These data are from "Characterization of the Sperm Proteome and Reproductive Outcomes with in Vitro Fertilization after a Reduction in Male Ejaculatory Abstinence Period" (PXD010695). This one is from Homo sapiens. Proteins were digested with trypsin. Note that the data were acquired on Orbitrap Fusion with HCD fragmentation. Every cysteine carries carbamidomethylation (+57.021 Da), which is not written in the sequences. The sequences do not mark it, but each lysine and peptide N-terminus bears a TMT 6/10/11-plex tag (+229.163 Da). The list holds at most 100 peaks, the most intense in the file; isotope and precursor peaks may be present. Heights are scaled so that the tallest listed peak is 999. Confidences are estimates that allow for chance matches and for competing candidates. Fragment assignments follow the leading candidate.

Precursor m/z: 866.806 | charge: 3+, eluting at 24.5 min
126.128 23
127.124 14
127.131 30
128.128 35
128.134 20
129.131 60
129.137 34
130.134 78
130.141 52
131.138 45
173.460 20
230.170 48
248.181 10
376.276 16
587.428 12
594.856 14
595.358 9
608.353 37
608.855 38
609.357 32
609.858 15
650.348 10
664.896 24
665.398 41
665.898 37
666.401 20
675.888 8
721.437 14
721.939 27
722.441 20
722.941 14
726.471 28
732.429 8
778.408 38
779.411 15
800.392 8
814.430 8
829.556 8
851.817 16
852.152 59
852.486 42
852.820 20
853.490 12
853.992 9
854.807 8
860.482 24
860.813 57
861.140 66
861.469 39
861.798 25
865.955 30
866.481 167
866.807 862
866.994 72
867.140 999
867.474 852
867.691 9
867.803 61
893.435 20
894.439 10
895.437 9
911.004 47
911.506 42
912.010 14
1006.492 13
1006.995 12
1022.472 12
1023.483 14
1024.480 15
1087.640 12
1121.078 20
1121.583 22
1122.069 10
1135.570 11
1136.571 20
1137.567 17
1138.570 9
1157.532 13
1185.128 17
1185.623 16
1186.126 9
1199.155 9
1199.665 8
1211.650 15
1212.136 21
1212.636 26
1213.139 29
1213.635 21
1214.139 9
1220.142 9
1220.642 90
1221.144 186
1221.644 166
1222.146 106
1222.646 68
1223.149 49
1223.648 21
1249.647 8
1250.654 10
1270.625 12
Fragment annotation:
| m/z | ion |
|---|---|
| 126.128 | reporter |
| 127.124 | reporter |
| 127.131 | reporter |
| 128.128 | reporter |
| 128.134 | reporter |
| 129.131 | reporter |
| 129.137 | reporter |
| 130.134 | reporter |
| 130.141 | reporter |
| 131.138 | reporter |
| 230.170 | cleaved tag |
| 376.276 | y1 |
| 587.428 | b1 |
| 608.353 | b6²⁺ |
| 608.855 | b6²⁺ 13C |
| 609.357 | b6²⁺ 13C2 |
| 609.858 | b6²⁺ 13C3 |
| 650.348 | y3 |
| 664.896 | b7²⁺ |
| 721.437 | b8²⁺ |
| 778.408 | y4 |
| 779.411 | y4 13C |
| 829.556 | b3 |
| 866.807 | prec³⁺ |
| 867.140 | prec³⁺ 13C |
| 867.474 | prec³⁺ 13C2 |
| 867.803 | prec³⁺ 13C3 |
| 911.004 | b11²⁺ |
| 911.506 | b11²⁺ 13C |
| 912.010 | b11²⁺ 13C2 |
| 1006.492 | y14²⁺ |
| 1006.995 | y14²⁺ 13C |
| 1087.640 | b5 |
| 1270.625 | y8 |
Assignment: KLEEEQIILEDQNCK with a sodium ion in place of a proton (+21.982 Da); the site is not settled [90%]
Organism: Homo sapiens
Neutral mass: 2597.396 Da